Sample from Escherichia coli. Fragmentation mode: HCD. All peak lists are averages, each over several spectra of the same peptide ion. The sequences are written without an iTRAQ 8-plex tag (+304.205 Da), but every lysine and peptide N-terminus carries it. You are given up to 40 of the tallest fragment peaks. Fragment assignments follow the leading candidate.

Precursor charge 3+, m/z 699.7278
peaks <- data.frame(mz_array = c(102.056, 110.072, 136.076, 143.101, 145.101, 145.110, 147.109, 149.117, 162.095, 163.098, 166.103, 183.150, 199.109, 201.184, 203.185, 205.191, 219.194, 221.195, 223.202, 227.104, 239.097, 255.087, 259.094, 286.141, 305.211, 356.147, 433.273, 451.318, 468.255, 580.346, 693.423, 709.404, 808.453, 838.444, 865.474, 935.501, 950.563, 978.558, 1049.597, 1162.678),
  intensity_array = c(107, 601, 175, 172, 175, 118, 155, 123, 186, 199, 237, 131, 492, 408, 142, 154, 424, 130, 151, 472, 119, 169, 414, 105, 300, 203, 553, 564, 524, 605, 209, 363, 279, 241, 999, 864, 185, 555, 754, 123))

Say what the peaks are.
451.32 -> y1 | 709.40 -> y3 | 838.44 -> y4 | 935.50 -> y5 | 468.26 -> y5^2+ | 433.27 -> b1 | 580.35 -> b2 | 693.42 -> b3 | 808.45 -> b4 | 865.47 -> b5 | 978.56 -> b6 | 1049.60 -> b7 | 1162.68 -> b8 | 950.56 -> a6 | 199.11 -> int(PE-CO) | 227.10 -> int(PE) | 259.09 -> int(EE) | 286.14 -> int(IDG) | 356.15 -> int(PEE) | 102.06 -> imm(E) | 305.21 -> whole tag

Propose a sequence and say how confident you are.
- QFIDGLALPEEEK	firm, 99%

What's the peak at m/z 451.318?
What appears at m/z 451.318 is y1, namely the last residue (K), charge 1+.

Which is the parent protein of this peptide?
Adenylosuccinate lyase (purB, P0AB89), residues 421 to 433.